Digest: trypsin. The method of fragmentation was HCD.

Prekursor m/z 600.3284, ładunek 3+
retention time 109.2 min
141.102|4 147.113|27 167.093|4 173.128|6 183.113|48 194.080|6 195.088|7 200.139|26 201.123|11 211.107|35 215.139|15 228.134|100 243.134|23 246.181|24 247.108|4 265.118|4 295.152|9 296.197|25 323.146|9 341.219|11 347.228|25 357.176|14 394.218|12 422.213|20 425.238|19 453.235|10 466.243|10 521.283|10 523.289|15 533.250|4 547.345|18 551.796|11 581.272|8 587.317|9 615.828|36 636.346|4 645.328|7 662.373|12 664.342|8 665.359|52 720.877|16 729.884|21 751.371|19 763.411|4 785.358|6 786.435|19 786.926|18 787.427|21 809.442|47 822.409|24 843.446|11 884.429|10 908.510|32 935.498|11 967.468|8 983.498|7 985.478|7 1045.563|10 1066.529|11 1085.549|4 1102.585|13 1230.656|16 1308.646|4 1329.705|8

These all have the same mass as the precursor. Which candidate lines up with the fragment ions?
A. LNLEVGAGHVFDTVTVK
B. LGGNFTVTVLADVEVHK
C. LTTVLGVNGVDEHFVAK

A (LNLEVGAGHVFDTVTVK). Series b and y, matched ions: 21 for A, 4 for B and 3 for C.

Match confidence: 99%
Matched peaks: 228.134 [b2] | 665.359 [y13^2] | 183.113 [internal TV-H2O] | 809.442 [y7] | 615.828 [y12^2] | 211.107 [b2-NH3] | 908.510 [y8] | 147.113 [y1] | 200.139 [a2] | 347.228 [y3] | 246.181 [y2] | 243.134 [internal LE] | 729.884 [y14^2] | 786.435 [y15^2] | 547.345 [y5] | 1230.656 [y12] | 720.877 [y14-H2O^2] | 215.139 [y4-NH3^2] | 523.289 [y9^2] | 357.176 [internal NLE] | 1102.585 [y10] | 662.373 [y6] | 341.219 [b3] | 551.796 [y10^2] | 843.446 [y16^2] | 201.123 [internal TV] | 1045.563 [y9] | 453.235 [b4-NH3] | 323.146 [internal GAGH] | 587.317 [y11^2] | 1329.705 [y13] | 195.088 [internal GH] | 173.128 [internal TV-CO] | 1085.549 [y10-NH3] | 167.093 [internal GH-CO]